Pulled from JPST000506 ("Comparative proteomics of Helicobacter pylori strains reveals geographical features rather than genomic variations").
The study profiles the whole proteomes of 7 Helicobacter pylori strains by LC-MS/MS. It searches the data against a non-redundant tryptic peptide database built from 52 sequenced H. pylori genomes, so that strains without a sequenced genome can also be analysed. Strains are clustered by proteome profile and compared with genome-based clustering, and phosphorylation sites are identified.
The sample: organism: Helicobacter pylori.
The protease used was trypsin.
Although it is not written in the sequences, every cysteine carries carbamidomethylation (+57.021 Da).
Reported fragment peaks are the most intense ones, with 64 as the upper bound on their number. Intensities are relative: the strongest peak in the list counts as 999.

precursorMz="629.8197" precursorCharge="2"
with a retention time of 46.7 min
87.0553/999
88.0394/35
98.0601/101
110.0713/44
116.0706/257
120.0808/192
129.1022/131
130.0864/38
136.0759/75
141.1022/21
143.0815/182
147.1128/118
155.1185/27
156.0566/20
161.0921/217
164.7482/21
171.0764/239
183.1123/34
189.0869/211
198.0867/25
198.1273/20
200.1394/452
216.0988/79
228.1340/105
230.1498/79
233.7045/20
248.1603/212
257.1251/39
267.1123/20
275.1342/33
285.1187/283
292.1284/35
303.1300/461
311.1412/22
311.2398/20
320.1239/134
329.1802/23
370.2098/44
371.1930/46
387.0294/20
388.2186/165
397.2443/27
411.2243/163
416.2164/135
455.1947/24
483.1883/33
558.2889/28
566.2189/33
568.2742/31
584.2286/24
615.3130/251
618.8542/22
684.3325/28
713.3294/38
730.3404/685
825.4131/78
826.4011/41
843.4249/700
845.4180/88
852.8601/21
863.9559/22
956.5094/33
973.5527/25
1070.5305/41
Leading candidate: STNILN(deam)GFYTK, 99%
Modified residues: deamidation on N6 | Formula: C57H87N13O19 | Theoretical neutral mass: 1257.6241 Da | Backbone bonds with an ion: 9 of 10 | Observed mass: 1257.625 Da
Assigned peaks: y1 = 147.1128, y2 = 248.1603, y3 = 411.2243, y4 = 558.2889, y5 = 615.3130, y6 = 730.3404, y7 = 843.4249, y8 = 956.5094, b2 = 189.0869, b3 = 303.1300, b4 = 416.2164, y1-18 = 129.1022, y1-17 = 130.0864, y2-18 = 230.1498, y7-18 = 825.4131, y7-17 = 826.4011, b2-18 = 171.0764, b3-18 = 285.1187, a2 = 161.0921, a3 = 275.1342, a4 = 388.2186, int TN-18 = 198.0867, int NI-28 = 200.1394, int TN = 216.0988, int NI = 228.1340, int FY = 311.1412, int N(deam)GF = 320.1239, int TNI = 329.1802, int N(deam)GFY = 483.1883, imm. N = 87.0553, imm. F = 120.0808, imm. Y = 136.0759